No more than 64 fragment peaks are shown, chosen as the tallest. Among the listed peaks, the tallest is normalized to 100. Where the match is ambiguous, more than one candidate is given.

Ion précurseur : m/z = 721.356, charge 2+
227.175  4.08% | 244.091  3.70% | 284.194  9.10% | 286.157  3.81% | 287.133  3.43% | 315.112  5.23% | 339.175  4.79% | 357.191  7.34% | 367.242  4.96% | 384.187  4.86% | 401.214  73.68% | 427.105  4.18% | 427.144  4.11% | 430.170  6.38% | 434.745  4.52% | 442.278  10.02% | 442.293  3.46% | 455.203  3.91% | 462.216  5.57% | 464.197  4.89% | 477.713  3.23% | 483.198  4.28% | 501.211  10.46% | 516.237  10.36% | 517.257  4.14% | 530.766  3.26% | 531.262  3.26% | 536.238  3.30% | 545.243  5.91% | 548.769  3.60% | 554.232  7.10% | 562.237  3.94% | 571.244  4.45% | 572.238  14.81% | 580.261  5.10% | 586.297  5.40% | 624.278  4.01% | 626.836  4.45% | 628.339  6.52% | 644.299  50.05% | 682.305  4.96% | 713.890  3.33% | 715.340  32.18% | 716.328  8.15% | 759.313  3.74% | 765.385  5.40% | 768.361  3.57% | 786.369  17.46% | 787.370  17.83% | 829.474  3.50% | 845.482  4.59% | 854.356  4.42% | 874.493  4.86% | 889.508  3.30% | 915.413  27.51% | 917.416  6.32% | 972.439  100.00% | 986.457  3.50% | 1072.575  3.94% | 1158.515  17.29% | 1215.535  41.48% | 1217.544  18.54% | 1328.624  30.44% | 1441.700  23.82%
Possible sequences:
1. IIGWGEAAQDPER: 0.99
Monoisotopic mass: 1440.6997 Da | Cleavages seen: 10 of 12 | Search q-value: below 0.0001 | Precursor neutral mass: 1440.697 Da | Stretches of unproven order: P11-R13
Peaks accounted for:
227.175  4.08% b2 | 244.091  3.70% internal-QD | 284.194  9.10% b3 | 286.157  3.81% ? | 287.133  3.43% y2-17 | 315.112  5.23% ? | 339.175  4.79% ? | 357.191  7.34% internal-IGW | 367.242  4.96% ? | 384.187  4.86% y3-17 | 401.214  73.68% y3 | 427.105  4.18% ? | 427.144  4.11% ? | 430.170  6.38% internal-GWGE | 434.745  4.52% ? | 442.278  10.02% ? | 442.293  3.46% ? | 455.203  3.91% ? | 462.216  5.57% ? | 464.197  4.89% ? | 477.713  3.23% y9-18^2+ | 483.198  4.28% ? | 501.211  10.46% ? | 516.237  10.36% y4 | 517.257  4.14% ? | 530.766  3.26% ? | 531.262  3.26% ? | 536.238  3.30% ? | 545.243  5.91% ? | 548.769  3.60% ? | 554.232  7.10% ? | 562.237  3.94% ? | 571.244  4.45% y10-17^2+ | 572.238  14.81% ? | 580.261  5.10% ? | 586.297  5.40% ? | 624.278  4.01% ? | 626.836  4.45% ? | 628.339  6.52% ? | 644.299  50.05% y5 | 682.305  4.96% ? | 713.890  3.33% ? | 715.340  32.18% y6 | 716.328  8.15% ? | 759.313  3.74% ? | 765.385  5.40% ? | 768.361  3.57% y7-18 | 786.369  17.46% y7 | 787.370  17.83% y7 13C | 829.474  3.50% ? | 845.482  4.59% ? | 854.356  4.42% ? | 874.493  4.86% ? | 889.508  3.30% ? | 915.413  27.51% y8 | 917.416  6.32% ? | 972.439  100.00% y9 | 986.457  3.50% ? | 1072.575  3.94% ? | 1158.515  17.29% y10 | 1215.535  41.48% y11 | 1217.544  18.54% ? | 1328.624  30.44% y12 | 1441.700  23.82% p

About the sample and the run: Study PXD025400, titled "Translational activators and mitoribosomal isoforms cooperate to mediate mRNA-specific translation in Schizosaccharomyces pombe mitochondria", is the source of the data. In terms of species, the sample is from Schizosaccharomyces pombe 927. Sample details: material: mitochondria; extract: anti-cMyc immunoprecipitate. The peptides result from digestion with trypsin. Measured on timsTOF Pro.